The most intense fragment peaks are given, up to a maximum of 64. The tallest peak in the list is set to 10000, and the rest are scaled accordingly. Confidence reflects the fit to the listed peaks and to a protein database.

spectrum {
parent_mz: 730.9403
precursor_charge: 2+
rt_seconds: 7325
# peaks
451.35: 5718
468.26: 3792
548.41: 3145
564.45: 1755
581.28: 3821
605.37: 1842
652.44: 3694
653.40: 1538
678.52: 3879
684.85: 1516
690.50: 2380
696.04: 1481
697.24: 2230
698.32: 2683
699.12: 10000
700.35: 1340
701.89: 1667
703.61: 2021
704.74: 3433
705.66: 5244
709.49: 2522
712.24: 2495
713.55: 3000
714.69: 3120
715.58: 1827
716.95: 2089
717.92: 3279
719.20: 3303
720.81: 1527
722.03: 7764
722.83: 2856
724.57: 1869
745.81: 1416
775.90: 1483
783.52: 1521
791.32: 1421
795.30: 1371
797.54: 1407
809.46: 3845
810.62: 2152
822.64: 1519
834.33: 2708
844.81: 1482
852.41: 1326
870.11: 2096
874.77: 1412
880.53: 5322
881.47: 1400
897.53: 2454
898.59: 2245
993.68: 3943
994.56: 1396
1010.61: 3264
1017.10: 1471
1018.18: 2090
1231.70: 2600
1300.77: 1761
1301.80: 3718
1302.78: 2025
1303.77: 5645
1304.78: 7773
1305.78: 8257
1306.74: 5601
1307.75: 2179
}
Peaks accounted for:
y1 +K[TMTpro]: 451.35
y2 +L: 564.45
y3 +N: 678.52
y4 +M: 809.46
y5 +A: 880.53
y6 +L: 993.68
b1 +[TMTpro]-Y: 468.26
b2 +L: 581.28
b3 +A: 652.44
b4 +M: 783.52
b5 +N: 897.53
b6 +L: 1010.61
parent-H2O(2+): 722.03
b3 M+1: 653.40
y4 M+1: 810.62
y5 M+1: 881.47
y6 M+1: 994.56
Possible sequences:
1. [TMTpro]-YLAMNLK[TMTpro] (confidence 99%)
Mods: a TMTpro tag on the N-terminus and a TMTpro tag on K7; Chemical formula: C55[13C]14H115N11[15N]4O16S

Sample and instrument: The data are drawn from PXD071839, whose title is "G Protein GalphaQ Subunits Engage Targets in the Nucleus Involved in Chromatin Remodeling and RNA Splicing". The sample was sourced from Homo sapiens. Sample details: strain: HEK293A; material: cells; extract: streptavidin pulldown of biotinylated proteins; multiplexed conditions: Galphaq(Q209L)-TurboID, Galphaq(wild type)-TurboID, TurboID-CaaX control. The protein sample was treated with trypsin for digestion. Mass spectrometer Orbitrap Fusion, fragmentation CID. Fragment m/z values are accurate only to about 0.5.